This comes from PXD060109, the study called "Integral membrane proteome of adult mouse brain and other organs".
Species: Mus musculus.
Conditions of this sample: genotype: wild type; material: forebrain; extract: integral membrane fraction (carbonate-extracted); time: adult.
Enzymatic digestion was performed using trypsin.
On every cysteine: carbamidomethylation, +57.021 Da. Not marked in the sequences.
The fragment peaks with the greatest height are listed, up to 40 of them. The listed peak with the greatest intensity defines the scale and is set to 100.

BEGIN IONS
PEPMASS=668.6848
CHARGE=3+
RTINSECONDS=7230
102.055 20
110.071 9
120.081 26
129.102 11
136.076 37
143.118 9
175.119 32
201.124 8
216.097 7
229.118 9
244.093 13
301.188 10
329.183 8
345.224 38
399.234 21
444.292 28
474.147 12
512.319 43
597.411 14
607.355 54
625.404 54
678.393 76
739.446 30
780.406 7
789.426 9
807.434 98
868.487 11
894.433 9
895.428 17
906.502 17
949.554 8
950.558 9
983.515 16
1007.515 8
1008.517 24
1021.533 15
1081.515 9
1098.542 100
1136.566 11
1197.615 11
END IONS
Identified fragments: y1 175.119; y3 345.224; y4 444.292; y5 607.355; y6 678.393; y7 807.434; y8 906.502; y9 1021.533; y10 1136.566; b3 399.234; b4 512.319; b5 625.404; b6 739.446; b7 868.487; b8 983.515; b9 1098.542; b10 1197.615; y7-H2O 789.426; b9-NH3 1081.515; a5 597.411; internal VE-CO 201.124; internal VE 229.118; internal NE 244.093; internal NEDD 474.147; immonium E 102.055; immonium Y 136.076
Call: RLEIINEDDVEAYVGLR
Certainty: 99%
Lower-ranked matches: none
Modifications: none | Formula: C87H142N24O30 | Mass error: +0.1 ppm | Share of listed intensity explained: 83% | Backbone bonds with an ion: 13 of 16 | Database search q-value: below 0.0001 | Protein match: BDNF/NT-3 growth factors receptor (Ntrk2, P15209) | Order not shown by the fragments: R1-E3, G15-L16
Further peaks fit a co-eluting peptide: ASGIIDTLFQDR (2+, m/z 668.35): b3 216.097; b4 329.183; y7 894.433; y8 1007.515